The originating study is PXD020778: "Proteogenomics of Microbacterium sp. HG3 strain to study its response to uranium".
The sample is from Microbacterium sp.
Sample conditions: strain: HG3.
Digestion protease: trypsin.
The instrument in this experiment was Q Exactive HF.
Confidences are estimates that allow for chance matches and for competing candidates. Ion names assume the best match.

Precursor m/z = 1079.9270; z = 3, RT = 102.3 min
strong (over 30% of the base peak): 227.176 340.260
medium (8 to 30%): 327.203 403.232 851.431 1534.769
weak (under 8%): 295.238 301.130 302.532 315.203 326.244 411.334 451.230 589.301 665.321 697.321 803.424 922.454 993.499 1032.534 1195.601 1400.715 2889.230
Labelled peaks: 227.176 (b2), 340.260 (b3), 403.232 (y3), 1534.769 (y14), 327.203 (internal-LVN), 1195.601 (y11), 1032.534 (y10), 803.424 (y7), 326.244 (internal-LLV), 589.301 (y5)
Top candidate: ILLVNGPNLNLLGSREPEIYGTATLADVER
Estimated probability: 0.85
Alternatives: ILLVNGPNLNLLGTREPEVYGTATLADVER (0.05)
Chemical formula: C143H237N39O46; Calculated monoisotopic mass: 3236.7405 Da; Precursor mass error: +5.8 ppm; Explained intensity: 74%; Cleavages seen: 8 of 29